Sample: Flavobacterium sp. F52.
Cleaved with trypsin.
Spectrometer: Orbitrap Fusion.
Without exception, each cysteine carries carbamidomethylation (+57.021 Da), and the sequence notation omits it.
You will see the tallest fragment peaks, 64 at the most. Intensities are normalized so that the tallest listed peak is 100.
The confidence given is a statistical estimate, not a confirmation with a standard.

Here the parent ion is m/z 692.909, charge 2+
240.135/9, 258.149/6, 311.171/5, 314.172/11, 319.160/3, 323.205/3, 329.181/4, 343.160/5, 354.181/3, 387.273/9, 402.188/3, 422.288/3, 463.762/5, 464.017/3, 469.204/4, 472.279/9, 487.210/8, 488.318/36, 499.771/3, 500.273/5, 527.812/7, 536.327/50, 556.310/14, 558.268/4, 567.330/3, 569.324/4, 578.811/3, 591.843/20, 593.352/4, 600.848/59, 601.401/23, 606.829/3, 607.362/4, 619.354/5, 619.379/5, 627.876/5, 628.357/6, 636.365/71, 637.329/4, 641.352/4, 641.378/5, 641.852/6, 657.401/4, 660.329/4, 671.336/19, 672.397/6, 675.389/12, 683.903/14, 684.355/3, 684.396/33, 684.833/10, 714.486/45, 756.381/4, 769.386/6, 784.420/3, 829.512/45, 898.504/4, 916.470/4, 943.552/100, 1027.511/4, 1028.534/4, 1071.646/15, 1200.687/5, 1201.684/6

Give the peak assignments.
387.273 y3 +LVR | 488.318 y4 +T | 601.401 y5 +I | 714.486 y6 +L | 829.512 y7 +D | 943.552 y8 +N | 472.279 y8^2 | 1071.646 y9 +K | 536.327 y9^2 | 1200.687 y10 +E | 600.848 y10^2 | 636.365 y11^2 +A | 314.172 b3 +IAE | 556.310 b5 +KN | 671.336 b6 +D | 784.420 b7 +L | 499.771 b9^2 +IT | 463.762 y8-17^2 | 527.812 y9-17^2 | 591.843 y10-18^2 | 683.903 prec-18^2 | 684.396 prec-17^2 | 311.171 internal-AEK-18 | 329.181 internal-AEK | 343.160 internal-NDL | 487.210 internal-EKND | 1201.684 y10 M+1

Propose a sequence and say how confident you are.
IAEKNDLITLVR, high, 99%

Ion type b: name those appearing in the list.
b3, b5, b6, b7 and b9.

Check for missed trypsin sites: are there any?
The count is 1, after K4.

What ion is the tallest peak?
m/z 943.552, ion y8, the last 8 residues (NDLITLVR), charge 1+.

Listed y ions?
y3, y4, y5, y6, y7, y8, y9, y10 and y11.